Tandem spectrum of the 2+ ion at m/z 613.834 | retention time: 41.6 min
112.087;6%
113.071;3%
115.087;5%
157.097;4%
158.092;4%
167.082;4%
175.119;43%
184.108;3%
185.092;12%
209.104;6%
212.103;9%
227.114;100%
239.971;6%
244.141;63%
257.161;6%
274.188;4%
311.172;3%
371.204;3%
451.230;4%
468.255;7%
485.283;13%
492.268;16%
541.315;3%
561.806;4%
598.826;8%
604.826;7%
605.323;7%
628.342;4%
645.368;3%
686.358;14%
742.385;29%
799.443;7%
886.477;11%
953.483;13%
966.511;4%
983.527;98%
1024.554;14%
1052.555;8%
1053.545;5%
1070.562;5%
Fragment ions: [(227.114, "b2-NH3"), (983.527, "y9"), (244.141, "b2"), (175.119, "y1"), (742.385, "b7"), (492.268, "y9++"), (686.358, "y6"), (1024.554, "a10"), (953.483, "b9"), (485.283, "y4"), (185.092, "int. PS"), (886.477, "y8"), (212.103, "int. NP"), (1052.555, "b10"), (799.443, "y7"), (605.323, "p-NH3++"), (468.255, "y4-NH3"), (604.826, "p-H2O++"), (257.161, "y2-NH3"), (112.087, "imm(R-NH3)"), (274.188, "y2"), (158.092, "y1-NH3"), (628.342, "b6"), (157.097, "int. PS-CO"), (561.806, "y10-NH3++"), (167.082, "int. PS-H2O"), (311.172, "int. PNV"), (541.315, "b5"), (371.204, "y3-NH3"), (184.108, "int. NP-CO")]
Ranked matches:
* SRPSLSNPNVR	0.99
Modified residues: none
Molecular formula: C50H87N19O17
Source protein: Uncharacterized protein (LtaPh_1507700, A0A640KDV4)
Position in protein: 497-507
Neutral mass: 1225.653 Da

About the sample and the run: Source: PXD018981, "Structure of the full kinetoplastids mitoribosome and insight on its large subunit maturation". Species in the dataset: Leishmania tarentolae and Trypanosoma cruzi cruzi. The protease here was trypsin. Instrument of acquisition: Q Exactive.